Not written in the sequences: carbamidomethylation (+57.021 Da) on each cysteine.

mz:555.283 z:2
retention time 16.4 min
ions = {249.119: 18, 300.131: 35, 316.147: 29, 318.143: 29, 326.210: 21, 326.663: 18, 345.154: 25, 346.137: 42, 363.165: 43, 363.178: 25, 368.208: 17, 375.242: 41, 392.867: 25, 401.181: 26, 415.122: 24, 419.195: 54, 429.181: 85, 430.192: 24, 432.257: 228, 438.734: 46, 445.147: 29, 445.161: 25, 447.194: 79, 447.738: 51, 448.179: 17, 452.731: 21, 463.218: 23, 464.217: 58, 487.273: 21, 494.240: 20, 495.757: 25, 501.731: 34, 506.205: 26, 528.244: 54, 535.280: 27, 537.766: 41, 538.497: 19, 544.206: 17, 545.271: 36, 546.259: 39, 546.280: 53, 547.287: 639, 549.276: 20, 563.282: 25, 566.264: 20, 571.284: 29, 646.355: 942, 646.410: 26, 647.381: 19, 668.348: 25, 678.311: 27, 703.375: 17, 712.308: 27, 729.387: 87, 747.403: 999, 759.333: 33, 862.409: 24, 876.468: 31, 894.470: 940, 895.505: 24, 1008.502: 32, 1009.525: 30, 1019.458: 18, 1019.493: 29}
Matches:
1. TNFTVDGSLR [0.99]
Mods: none
Formula: C47H76N14O17
Calculated mass: 1108.5513 Da
Share of listed intensity explained: 80%
Measured neutral mass: 1108.551 Da
Ions assigned:
747.40	y7
646.36	y6
894.47	y8
547.29	y5
432.26	y4
729.39	y7-18
447.19	b4-17
464.22	b4
546.28	prec-18^2
447.74	y8^2
438.73	y8-18^2
363.17	b3
346.14	b3-17
375.24	y3
546.26	b5-17
545.27	b5-18
1008.50	y9
876.47	y8-18
678.31	b6
345.15	b3-18
495.76	y9-18^2
563.28	b5
463.22	FTVD internal

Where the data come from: The study's record names Pichia kudriavzevii and Pichia kluyveri. Sample details: material: cells from culture; treatment: mono-culture. Proteolytic enzyme: trypsin. Instrument = timsTOF Pro.